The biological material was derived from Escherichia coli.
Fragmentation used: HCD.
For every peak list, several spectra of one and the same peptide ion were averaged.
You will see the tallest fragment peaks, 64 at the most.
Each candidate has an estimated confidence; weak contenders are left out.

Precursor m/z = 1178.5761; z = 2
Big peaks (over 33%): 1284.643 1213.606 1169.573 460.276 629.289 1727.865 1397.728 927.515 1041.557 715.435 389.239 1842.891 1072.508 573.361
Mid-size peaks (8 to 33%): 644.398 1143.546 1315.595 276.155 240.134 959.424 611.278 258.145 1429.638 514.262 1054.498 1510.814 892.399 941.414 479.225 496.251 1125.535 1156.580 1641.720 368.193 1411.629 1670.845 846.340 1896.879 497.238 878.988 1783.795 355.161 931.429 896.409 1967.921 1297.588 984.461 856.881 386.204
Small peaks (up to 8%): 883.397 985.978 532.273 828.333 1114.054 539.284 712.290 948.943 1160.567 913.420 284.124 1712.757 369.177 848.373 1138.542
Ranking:
1. EKGAQN(+0.98)GC(+57.02)IIAGDNPDAALALEK	0.99
Formula: C98H162N28O37S
Calculated monoisotopic mass: 2355.1376 Da
Explained intensity: 95%
Cleavages seen: 19 of 22
Source protein: Carbamoyl phosphate synthase small chain (carA, P0A6F1)
Residues: 124-146
Species: Escherichia coli
Stretches of unproven order: G3-A4, P15-D16, E22-K23
Peaks accounted for: 276.155 is y2+, 389.239 is y3+, 460.276 is y4+, 573.361 is y5+, 644.398 is y6+, 715.435 is y7+, 927.515 is y9+, 1041.557 is y10+, 1156.580 is y11+, 1213.606 is y12+, 1284.643 is y13+, 1397.728 is y14+, 1510.814 is y15+, 1670.845 is y16+, 1727.865 is y17+, 1842.891 is y18+, 985.978 is y19++, 1114.054 is y22++, 258.145 is b2+, 386.204 is b4+, 514.262 is b5+, 629.289 is b6+, 846.340 is b8+, 959.424 is b9+, 1072.508 is b10+, 1143.546 is b11+, 1315.595 is b13+, 1429.638 is b14+, 1641.720 is b16+, 1712.757 is b17+, 856.881 is b17++, 1783.795 is b18+, 892.399 is b18++, 1896.879 is b19+, 948.943 is b19++, 1967.921 is b20+, 984.461 is b20++, 240.134 is b2-H2O+, 368.193 is b4-H2O+, 369.177 is b4-NH3+, 496.251 is b5-H2O+, 497.238 is b5-NH3+, 611.278 is b6-H2O+, 828.333 is b8-H2O+, 941.414 is b9-H2O+, 1054.498 is b10-H2O+, 1125.535 is b11-H2O+, 1297.588 is b13-H2O+, 1411.629 is b14-H2O+, 848.373 is b17-NH3++, 883.397 is b18-H2O++, 931.429 is a9+, 1169.573 is p-H2O++, 284.124 is internal PDA, 355.161 is internal PDAA, 539.284 is internal PDAALA